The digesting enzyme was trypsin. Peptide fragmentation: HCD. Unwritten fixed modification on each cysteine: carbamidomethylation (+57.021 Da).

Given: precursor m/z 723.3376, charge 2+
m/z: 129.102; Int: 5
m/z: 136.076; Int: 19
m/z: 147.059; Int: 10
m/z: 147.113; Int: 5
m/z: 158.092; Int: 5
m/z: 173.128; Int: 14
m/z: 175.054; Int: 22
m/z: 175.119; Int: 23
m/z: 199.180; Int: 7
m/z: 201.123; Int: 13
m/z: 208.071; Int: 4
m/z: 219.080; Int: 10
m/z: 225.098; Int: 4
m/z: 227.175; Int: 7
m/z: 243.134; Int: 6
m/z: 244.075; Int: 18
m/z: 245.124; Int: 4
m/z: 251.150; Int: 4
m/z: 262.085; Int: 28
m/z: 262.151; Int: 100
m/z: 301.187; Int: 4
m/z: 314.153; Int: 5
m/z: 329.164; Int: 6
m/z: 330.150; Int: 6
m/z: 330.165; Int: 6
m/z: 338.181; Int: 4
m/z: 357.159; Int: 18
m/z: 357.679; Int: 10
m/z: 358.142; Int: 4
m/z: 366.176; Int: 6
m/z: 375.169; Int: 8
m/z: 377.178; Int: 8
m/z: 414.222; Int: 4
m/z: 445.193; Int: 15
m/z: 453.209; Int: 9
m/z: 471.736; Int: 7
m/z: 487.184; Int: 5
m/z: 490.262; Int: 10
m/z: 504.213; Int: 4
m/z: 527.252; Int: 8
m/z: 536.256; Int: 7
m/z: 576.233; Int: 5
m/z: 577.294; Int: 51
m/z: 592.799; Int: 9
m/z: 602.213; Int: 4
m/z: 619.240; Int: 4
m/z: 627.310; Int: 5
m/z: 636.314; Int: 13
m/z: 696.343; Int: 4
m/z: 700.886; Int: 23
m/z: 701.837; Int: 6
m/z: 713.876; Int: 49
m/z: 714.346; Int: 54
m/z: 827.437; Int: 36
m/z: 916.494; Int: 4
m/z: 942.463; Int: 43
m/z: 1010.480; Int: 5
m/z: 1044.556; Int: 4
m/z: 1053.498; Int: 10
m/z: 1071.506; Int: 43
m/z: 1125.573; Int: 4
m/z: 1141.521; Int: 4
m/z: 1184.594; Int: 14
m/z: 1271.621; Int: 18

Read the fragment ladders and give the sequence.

Precursor at m/z 723.3376 and 2+, hence neutral mass 1444.661 Da.

With water plus a proton (19.018) as the starting point, the y ladder from the C-terminus reads:
y1 175.119: +156.101 = R
y2 262.151: +87.032 = S
y3 377.178: +115.027 = D
y4 490.262: +113.084 = L/I
y5 577.294: +87.032 = S
y6 714.346: +137.052 = H
y7 827.437: +113.091 = L/I
y8 942.463: +115.026 = D
y9 1071.506: +129.043 = E
y10 1184.594: +113.088 = L/I
y11 1271.621: +87.027 = S
Subtracting the last y ion from MH+: 174.05 = maybe S + S

b ladder, read from the N-terminal end, beginning with a proton (1.007):
b 175.054: +174.047 = maybe S + S
b 262.085: +87.031 = S
b 375.169: +113.084 = L/I
b 504.213: +129.044 = E
b 619.240: +115.027 = D

Sequence with mass gaps: <174.047>SLEDLHSLDSR. Leu and Ile weigh the same, so both are written L.

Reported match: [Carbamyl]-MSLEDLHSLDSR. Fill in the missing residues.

174.047 Da is [Carbamyl]-M, whose residues add up to 174.046.
Whole peptide: calculated 1444.662 Da, measured 1444.661.

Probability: 99%
Identified fragments: 175.119: y1, 262.151: y2, 377.178: y3, 490.262: y4, 577.294: y5, 714.346: y6, 357.679: y6(2+), 827.437: y7, 414.222: y7(2+), 942.463: y8, 471.736: y8(2+), 1071.506: y9, 536.256: y9(2+), 1184.594: y10, 592.799: y10(2+), 1271.621: y11, 636.314: y11(2+), 175.054: b1, 262.085: b2, 375.169: b3, 504.213: b4, 619.240: b5, 158.092: y1-NH3, 245.124: y2-NH3, 696.343: y6-H2O, 1053.498: y9-H2O, 527.252: y9-H2O(2+), 627.310: y11-H2O(2+), 244.075: b2-H2O, 357.159: b3-H2O, 147.059: a1, 173.128: internal-SL-CO, 201.123: internal-SL, 225.098: internal-HS, 243.134: internal-LE, 251.150: internal-LH, 330.165: internal-SLE, 338.181: internal-LHS, 366.176: internal-DLH, 445.193: internal-SLED, 453.209: internal-DLHS